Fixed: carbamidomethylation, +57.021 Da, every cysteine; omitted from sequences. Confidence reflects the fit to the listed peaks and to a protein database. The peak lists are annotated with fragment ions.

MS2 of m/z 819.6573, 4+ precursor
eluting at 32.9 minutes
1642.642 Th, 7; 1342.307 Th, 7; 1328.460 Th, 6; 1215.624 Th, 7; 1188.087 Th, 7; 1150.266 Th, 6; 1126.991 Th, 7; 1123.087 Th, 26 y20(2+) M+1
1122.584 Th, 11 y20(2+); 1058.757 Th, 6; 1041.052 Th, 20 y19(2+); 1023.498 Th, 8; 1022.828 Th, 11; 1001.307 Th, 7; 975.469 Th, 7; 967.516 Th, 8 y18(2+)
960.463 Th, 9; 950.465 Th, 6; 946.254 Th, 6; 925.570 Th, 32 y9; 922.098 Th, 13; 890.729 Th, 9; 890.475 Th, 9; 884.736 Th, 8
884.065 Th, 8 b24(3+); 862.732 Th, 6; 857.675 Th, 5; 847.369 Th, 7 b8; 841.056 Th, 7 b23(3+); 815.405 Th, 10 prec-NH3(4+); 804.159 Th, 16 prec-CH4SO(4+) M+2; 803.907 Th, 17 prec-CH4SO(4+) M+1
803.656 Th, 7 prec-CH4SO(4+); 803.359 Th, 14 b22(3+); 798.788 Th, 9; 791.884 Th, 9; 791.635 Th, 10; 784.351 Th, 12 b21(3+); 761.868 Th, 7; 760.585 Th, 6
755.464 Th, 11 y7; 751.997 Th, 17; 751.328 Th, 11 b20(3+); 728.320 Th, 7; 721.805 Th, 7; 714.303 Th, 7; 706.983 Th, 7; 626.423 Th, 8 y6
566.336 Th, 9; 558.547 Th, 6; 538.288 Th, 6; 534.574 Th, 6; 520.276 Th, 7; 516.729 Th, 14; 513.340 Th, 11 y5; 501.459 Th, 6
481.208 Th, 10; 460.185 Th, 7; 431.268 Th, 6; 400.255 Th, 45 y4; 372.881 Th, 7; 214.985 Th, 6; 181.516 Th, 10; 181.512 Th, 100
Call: LPAM[Oxidation]EAAM[Oxidation]NAYFTEHRDEAAVGLELLPGVK
Probability: 0.90
Mods: oxidation on M4 and oxidation on M8 | Monoisotopic mass: 3274.6002 Da | Share of listed intensity explained: 39% | Bonds covered: 11 of 29 | Precursor neutral mass: 3274.600 Da | Order taken from the database: L1-M8, N9-A10, T13-A20, P27-K30

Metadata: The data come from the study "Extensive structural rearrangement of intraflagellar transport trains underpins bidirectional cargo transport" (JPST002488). Sampled organism(s): Chlamydomonas reinhardtii. The sample: strain: CC-4422 (dhc1b-3, mt+); genotype: dhc1b-3 temperature-sensitive dynein-2 heavy chain mutant; material: cilia; treatment: 34 °C for 10 hours, in situ DSSO cross-linking; medium: Tris-acetate-phosphate (TAP); extract: DSSO cross-linked peptides, size exclusion chromatography fraction; fraction: SEC A4. Proteolysis was carried out with trypsin. Which instrument? Orbitrap Eclipse.